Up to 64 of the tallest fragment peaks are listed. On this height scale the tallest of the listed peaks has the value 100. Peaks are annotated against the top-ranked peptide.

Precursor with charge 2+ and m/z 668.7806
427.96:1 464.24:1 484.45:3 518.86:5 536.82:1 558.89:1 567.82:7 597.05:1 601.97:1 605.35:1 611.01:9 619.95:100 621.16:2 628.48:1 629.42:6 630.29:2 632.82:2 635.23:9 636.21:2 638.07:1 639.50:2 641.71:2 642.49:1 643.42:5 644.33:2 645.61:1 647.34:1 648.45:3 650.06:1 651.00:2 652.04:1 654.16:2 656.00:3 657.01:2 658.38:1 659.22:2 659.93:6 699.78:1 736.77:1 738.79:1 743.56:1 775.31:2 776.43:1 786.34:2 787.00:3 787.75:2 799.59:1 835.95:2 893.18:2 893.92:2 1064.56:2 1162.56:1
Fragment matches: 484.45 -> y8++; 518.86 -> y9-H2O++; 611.01 -> y5+; 619.95 -> precursor-H3PO4++; 639.50 -> b5+; 659.93 -> precursor-H2O++; 1064.56 -> b10-H3PO4+
Possible sequences:
1. S(+79.97)DSLRSFSSDR: 0.25
2. S(+79.97)ASITNLS(+79.97)LDR: 0.15
3. SAS(+79.97)ITNLS(+79.97)LDR: 0.10
Measured neutral mass: 1335.547 Da

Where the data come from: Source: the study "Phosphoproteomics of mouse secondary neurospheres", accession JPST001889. Organism of origin: Mus musculus. The study asks whether chitinase-like protein 3 (CHIL3), secreted by endothelial colony-forming cells, acts as a niche factor for neural stem cells. Mouse secondary neurospheres were cultured with recombinant CHIL3 or with control medium plus FGF-2 and EGF for 3 or 7 days, and their phosphoproteomes were compared by label-free nanoLC-MS/MS. The sample: material: secondary neurospheres (neural stem cells). Proteins were cut into peptides with trypsin. Acquisition instrument: LTQ Orbitrap. Fragment masses are of low resolution, good to about 0.5 m/z.